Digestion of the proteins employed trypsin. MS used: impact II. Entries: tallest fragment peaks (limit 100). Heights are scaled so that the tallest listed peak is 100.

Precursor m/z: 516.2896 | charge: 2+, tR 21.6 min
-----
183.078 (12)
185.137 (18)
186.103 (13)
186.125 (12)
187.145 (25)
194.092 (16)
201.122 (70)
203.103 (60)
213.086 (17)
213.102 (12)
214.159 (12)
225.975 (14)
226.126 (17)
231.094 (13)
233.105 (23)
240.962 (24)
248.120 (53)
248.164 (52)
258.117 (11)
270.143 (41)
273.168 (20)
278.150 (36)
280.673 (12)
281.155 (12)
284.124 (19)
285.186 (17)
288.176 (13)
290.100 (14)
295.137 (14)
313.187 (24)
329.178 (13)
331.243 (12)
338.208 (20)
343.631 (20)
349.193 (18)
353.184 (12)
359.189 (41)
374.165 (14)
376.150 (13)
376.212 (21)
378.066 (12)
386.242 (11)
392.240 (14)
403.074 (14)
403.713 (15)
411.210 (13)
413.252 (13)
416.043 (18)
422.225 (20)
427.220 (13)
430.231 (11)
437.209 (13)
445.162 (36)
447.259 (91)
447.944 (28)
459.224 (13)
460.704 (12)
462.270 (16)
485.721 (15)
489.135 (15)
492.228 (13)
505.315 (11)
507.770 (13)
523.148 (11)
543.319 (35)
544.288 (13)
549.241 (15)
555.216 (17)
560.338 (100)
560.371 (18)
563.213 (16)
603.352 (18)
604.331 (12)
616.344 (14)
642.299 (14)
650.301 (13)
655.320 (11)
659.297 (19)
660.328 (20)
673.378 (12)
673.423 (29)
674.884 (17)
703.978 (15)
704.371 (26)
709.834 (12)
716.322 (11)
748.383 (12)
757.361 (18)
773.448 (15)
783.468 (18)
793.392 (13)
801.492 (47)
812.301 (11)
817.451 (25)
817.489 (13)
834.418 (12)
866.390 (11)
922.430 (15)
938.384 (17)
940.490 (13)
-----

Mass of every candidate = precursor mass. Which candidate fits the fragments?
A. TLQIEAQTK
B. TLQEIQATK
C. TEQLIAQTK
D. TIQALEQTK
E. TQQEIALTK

Chosen: C (TEQLIAQTK). Matched ions (b and y): 4 for A, 5 for B, 8 for C, 3 for D and 1 for E.

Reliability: near certain, 99%
Fragment ions: 203.103 (a2) | 213.086 (b2-H2O) | 231.094 (b2) | 248.164 (y2) | 280.673 (y5++) | 313.187 (int IAQ) | 359.189 (y3-NH3) | 376.212 (y3) | 392.240 (y7-H2O++) | 430.231 (y4-NH3) | 447.259 (y4) | 507.770 (precursor-NH3++) | 543.319 (y5-NH3) | 560.338 (y5) | 673.423 (y6) | 783.468 (y7-H2O) | 801.492 (y7)